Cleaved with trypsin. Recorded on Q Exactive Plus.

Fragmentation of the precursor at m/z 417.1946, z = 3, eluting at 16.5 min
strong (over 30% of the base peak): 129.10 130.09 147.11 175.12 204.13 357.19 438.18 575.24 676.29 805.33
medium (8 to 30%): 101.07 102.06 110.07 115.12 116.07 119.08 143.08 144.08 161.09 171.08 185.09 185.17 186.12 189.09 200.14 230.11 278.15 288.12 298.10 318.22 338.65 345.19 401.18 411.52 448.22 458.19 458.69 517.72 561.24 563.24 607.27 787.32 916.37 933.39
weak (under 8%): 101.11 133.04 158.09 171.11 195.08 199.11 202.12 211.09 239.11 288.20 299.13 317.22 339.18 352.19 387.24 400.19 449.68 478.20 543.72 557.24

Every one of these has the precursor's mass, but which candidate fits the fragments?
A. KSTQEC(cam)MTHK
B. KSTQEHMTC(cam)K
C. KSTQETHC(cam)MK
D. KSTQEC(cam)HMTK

Option C. Counting the matched b and y ions gives 7 for A, 7 for B, 11 for C and 7 for D.

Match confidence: 0.99
Identified fragments: {"y1-H2O": 129.10, "y3": 438.18, "y1": 147.11, "y4": 575.24, "y1-NH3": 130.09, "y6": 805.33, "y5": 676.29, "imm. H": 110.07, "imm. Q": 101.07, "y9++": 561.24, "y7-NH3++": 458.69, "y5++": 338.65, "y7-NH3": 916.37, "imm. E": 102.06, "y7": 933.39, "y4++": 288.12, "y8++": 517.72, "y7-H2O++": 458.19, "y2": 278.15, "prec-NH3+++": 411.52, "y6-H2O": 787.32, "imm. C(cam)": 133.04, "b8-NH3++": 478.20, "a1": 101.11, "b9-NH3++": 543.72, "b2-NH3": 199.11}